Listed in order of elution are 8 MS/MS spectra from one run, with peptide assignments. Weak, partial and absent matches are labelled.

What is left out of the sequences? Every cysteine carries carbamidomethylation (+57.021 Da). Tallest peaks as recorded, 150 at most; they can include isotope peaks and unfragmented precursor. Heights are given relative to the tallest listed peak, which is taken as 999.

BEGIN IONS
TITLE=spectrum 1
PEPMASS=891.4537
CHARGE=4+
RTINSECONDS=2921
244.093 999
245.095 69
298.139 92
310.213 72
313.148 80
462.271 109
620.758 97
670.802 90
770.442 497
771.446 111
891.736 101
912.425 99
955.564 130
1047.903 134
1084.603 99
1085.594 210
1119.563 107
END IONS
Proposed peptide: DQVSEEETNHERQILTQQALQEGKPENIVAK at M+1 (weak, 55%)
Assigned peaks: b2 = 244.093, y7 = 770.442, y9 = 955.564, y7 isotope = 771.446, y10 = 1084.603, b2 isotope = 245.095

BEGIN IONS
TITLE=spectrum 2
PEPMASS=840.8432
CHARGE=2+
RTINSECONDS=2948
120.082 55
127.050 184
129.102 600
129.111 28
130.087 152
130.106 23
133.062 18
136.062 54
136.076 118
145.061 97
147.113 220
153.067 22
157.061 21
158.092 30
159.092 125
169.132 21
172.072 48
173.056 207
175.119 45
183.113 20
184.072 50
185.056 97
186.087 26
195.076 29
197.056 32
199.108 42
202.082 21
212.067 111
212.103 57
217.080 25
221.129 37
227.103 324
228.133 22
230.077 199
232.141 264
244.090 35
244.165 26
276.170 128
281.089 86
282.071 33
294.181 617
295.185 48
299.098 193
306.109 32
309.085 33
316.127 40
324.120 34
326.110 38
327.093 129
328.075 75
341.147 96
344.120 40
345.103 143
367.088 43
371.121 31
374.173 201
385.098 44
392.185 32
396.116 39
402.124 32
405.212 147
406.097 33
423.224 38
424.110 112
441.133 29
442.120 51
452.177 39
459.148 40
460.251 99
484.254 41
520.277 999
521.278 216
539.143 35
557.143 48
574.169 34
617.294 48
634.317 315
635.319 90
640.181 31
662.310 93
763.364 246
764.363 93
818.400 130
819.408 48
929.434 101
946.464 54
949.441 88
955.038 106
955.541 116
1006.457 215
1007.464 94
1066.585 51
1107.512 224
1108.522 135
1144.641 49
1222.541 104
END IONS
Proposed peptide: DGGNN(+0.98)DTGWENPEFK (weak, 60%); alternatively DGGN(+0.98)NDTGWENPEFK (weak, 40%)
The fragments leave the site open.
Assigned peaks (best match): y4 = 520.277, y2 = 294.181, y1-H2O = 129.102, PE internal = 227.103, y5 = 634.317, y6 = 763.364, y9 = 1107.512, y1 = 147.113, y4 isotope = 521.278, y8 = 1006.457, b2 = 173.056, PEF internal = 374.173, b3 = 230.077, y1-NH3 = 130.087, y3-H2O = 405.212, NN(+0.98)D internal = 345.103, y9 isotope = 1108.522, b4-NH3 = 327.093, y2-H2O = 276.170, immonium W = 159.092, b3-H2O = 212.067, y10 = 1222.541, a2 = 145.061, ENP internal = 341.147, y8 isotope = 1007.464, y6 isotope = 764.363, y5 isotope = 635.319, y7 = 949.441, NP internal = 212.103, immonium F = 120.082, b5-NH3 = 442.120, GN internal = 172.072, y2 isotope = 295.185, b6-NH3 = 557.143, y5-NH3 = 617.294, PE-CO internal = 199.108, b4 = 344.120, b5 = 459.148, a4 = 316.127, y3 = 423.224, b4-H2O = 326.110, b6 = 574.169, GNN(+0.98)D internal = 402.124, b5-H2O = 441.133, DT internal = 217.080, y1-H2O isotope = 130.106, a3 = 202.082

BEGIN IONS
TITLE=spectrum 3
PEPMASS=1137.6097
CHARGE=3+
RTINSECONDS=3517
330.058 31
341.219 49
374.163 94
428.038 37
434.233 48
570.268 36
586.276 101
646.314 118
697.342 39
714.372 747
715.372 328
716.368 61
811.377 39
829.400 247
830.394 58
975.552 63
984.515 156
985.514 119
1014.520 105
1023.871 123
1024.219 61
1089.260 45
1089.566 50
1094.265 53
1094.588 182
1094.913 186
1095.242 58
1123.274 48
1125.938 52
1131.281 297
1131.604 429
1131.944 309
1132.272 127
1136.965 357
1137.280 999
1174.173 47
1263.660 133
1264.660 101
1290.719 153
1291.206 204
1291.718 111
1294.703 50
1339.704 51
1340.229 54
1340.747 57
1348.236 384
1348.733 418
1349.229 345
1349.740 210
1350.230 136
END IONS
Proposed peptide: EAAIRALQAAGLEVTAIRDVTPVPHN(+0.98)GCRPPK at M+2 (weak, 60%)
Assigned peaks: y6 = 714.372, b26++ isotope = 1348.733, b26++ = 1348.236, b26++ 2nd isotope = 1349.229, y6 isotope = 715.372, precursor-NH3+++ = 1131.281, y7 = 829.400, b26++ 3rd isotope = 1349.740, b25++ = 1290.719, GCR internal = 374.163, b19++ = 975.552, b13 = 1294.703, y3 = 341.219, y6-NH3 = 697.342

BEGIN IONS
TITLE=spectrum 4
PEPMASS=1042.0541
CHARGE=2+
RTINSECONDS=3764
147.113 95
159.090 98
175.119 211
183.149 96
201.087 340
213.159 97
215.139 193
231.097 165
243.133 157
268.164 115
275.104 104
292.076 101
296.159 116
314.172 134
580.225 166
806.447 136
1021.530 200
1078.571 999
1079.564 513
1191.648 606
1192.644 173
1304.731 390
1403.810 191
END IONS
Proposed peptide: ATEYDVVILGGGTGGYVAAIR at M+1 (strong, 90%)
Chemical formula: C93H148N24O30
Assigned peaks: y12 = 1078.571, y13 = 1191.648, y14 = 1304.731, y1 = 175.119, y11 = 1021.530, y15 = 1403.810, y13 isotope = 1192.644, b5 = 580.225, TE internal = 231.097, y8 = 806.447, DVV internal = 314.172, VI internal = 213.159

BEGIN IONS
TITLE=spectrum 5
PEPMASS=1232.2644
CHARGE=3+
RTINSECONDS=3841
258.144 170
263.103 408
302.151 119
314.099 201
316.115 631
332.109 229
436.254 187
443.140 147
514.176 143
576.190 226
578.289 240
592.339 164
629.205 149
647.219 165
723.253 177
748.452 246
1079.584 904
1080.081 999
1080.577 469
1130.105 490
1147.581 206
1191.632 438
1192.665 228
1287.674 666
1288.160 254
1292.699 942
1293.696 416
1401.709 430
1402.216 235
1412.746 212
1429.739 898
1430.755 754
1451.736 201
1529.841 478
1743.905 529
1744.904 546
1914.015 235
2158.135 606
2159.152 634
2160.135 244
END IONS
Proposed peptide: FDSEDEAVDIANETPFGLSGAVHTSNLERGVAFAK at M+1 (moderate, 65%); alternatively FDSEDEAVDIAN(+0.98)ETPFGLSGAVHTSNLERGVAFAK (very weak, 25%)
Either deamidation, or the instrument picked a heavier isotope.
Assigned peaks (best match): y21++ isotope = 1080.081, y12 = 1292.699, y21++ = 1079.584, y13 = 1429.739, y21 isotope = 2159.152, DEA internal = 316.115, y21 = 2158.135, y17 isotope = 1744.904, y17 = 1743.905, y22++ = 1130.105, y21++ 2nd isotope = 1080.577, y11 = 1191.632, y12 isotope = 1293.696, b2 = 263.103, y7 = 748.452, y19 = 1914.015, DSE internal = 332.109, b5-H2O = 576.190, y13-NH3 = 1412.746, DSE-H2O internal = 314.099, y4 = 436.254, b6 = 723.253, GLS internal = 258.144, y6 = 592.339, PFG internal = 302.151

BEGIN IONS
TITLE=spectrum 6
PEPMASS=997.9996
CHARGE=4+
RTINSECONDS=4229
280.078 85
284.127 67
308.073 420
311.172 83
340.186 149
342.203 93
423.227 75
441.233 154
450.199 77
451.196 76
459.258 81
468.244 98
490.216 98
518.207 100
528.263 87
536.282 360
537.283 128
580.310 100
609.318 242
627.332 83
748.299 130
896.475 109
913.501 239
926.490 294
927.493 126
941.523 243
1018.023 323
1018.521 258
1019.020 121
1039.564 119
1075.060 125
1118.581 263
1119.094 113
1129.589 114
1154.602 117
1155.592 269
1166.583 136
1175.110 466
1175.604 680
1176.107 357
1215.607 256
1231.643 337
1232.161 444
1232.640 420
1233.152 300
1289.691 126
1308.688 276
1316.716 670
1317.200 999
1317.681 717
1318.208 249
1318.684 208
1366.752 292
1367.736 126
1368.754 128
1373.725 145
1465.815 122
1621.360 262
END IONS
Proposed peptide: M(+15.99)CPIETPEGPNIGLINSLSSYAKVNRFGFIETPYR at M+2 (weak, 60%); alternatively M(+15.99)CPIETPEGPN(+0.98)IGLINSLSSYAKVNRFGFIETPYR at M+1 (very weak, 25%)
Either deamidation, or the instrument picked a heavier isotope.
Assigned peaks (best match): y20++ isotope = 1175.604, y20++ = 1175.110, b2 = 308.073, y4 = 536.282, y20++ 2nd isotope = 1176.107, y21++ = 1231.643, y17++ = 1018.023, y17++ isotope = 1018.521, PIET internal = 441.233, PIE internal = 340.186, y20-NH3++ = 1166.583, b6 = 748.299, y4 isotope = 537.283, y17++ 2nd isotope = 1019.020, b4 = 518.207, a4 = 490.216, a2 = 280.078

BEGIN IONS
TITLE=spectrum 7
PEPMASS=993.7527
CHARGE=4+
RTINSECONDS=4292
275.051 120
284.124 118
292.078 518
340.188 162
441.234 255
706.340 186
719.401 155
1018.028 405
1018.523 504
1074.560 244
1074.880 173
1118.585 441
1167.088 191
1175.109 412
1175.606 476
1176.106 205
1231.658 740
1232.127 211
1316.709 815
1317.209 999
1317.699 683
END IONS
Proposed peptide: MCPIETPEGPNIGLINSLSSYAKVNRFGFIETPYR at M+1 (weak, 55%)
Assigned peaks: y23++ isotope = 1317.209, y23++ = 1316.709, y21++ = 1231.658, b2 = 292.078, y17++ isotope = 1018.523, y20++ isotope = 1175.606, y20++ = 1175.109, y17++ = 1018.028, PIET internal = 441.234, y18++ = 1074.560, y20++ 2nd isotope = 1176.106, PIE internal = 340.188, PEG internal = 284.124

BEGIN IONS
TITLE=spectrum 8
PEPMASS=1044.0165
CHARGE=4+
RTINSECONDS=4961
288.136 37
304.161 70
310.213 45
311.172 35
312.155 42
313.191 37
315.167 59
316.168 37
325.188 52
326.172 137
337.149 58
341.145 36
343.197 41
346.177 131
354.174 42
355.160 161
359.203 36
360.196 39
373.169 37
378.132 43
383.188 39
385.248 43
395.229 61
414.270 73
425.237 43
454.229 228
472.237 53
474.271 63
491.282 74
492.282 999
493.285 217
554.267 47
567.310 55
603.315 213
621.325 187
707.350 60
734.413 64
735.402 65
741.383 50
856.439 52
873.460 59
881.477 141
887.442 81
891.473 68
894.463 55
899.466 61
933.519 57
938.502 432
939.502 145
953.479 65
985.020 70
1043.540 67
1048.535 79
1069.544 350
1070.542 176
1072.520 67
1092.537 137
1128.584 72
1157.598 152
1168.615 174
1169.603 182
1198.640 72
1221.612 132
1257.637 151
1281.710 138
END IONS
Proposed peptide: VSKVSEEQLFYLMSRGISEEEATEM(+15.99)IVMGFIEPFTK at M+2 (moderate, 75%); alternatively VSKVSEEQLFYLM(+15.99)SRGISEEEATEMIVMGFIEPFTK at M+2 (very weak, 10%)
The fragments leave the site open.
Assigned peaks (best match): y4 = 492.282, y8 = 938.502, y9 = 1069.544, y4 isotope = 493.285, y5-H2O = 603.315, y5 = 621.325, y9 isotope = 1070.542, y10 = 1168.615, y8 isotope = 939.502, y7 = 881.477, y11 = 1281.710, b19++ = 1092.537, b21++ = 1221.612, PFT internal = 346.177, b8 = 887.442, b4 = 414.270, y6 = 734.413, y4-H2O = 474.271, b15++ = 899.466, y3 = 395.229, y15-H2O++ = 856.439, b7-H2O = 741.383, TEM(+15.99) internal = 378.132, M(+15.99)IV internal = 360.196, VMG internal = 288.136, y5++ = 311.172

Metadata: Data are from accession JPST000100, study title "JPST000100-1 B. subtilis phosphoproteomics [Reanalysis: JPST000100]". The sample originates from Bacillus subtilis. Sample details: extract: phosphopeptide enrichment. The enzyme used for digestion was trypsin. Instrument of acquisition: TripleTOF 5600.